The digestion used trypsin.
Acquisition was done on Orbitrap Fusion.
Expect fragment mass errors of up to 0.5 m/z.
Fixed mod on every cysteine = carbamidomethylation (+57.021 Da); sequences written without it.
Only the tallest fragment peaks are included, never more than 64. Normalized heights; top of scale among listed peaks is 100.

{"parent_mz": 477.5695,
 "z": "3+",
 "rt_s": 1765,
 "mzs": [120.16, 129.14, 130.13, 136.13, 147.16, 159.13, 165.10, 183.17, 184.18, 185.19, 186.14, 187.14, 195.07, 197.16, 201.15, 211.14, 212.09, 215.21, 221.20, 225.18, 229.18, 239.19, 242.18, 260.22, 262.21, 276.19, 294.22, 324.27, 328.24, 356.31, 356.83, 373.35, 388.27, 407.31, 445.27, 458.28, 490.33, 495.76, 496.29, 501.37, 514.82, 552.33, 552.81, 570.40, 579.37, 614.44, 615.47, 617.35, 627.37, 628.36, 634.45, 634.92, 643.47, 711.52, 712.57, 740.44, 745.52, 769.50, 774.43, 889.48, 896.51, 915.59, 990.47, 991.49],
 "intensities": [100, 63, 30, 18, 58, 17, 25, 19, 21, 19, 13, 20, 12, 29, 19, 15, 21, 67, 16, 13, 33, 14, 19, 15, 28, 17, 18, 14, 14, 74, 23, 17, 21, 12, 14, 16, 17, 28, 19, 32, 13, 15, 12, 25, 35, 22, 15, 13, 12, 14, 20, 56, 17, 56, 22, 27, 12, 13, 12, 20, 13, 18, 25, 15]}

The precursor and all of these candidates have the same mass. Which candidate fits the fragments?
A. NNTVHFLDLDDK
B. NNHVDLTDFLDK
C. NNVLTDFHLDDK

Candidate C: NNVLTDFHLDDK. Totals of matched b and y ions: 6 for A, 4 for B and 12 for C.

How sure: 0.99
Fragment assignments: imm. F at 120.16 | y1-H2O at 129.14 | y1 at 147.16 | a2 at 201.15 | b2-H2O at 211.14 | b2-NH3 at 212.09 | b2 at 229.18 | y2 at 262.21 | b3 at 328.24 | y7^2 at 445.27 | y4 at 490.33 | y8^2 at 495.76 | y9^2 at 552.33 | y5 at 627.37 | y6 at 774.43 | y7 at 889.48 | y8 at 990.47 | y8 13C at 991.49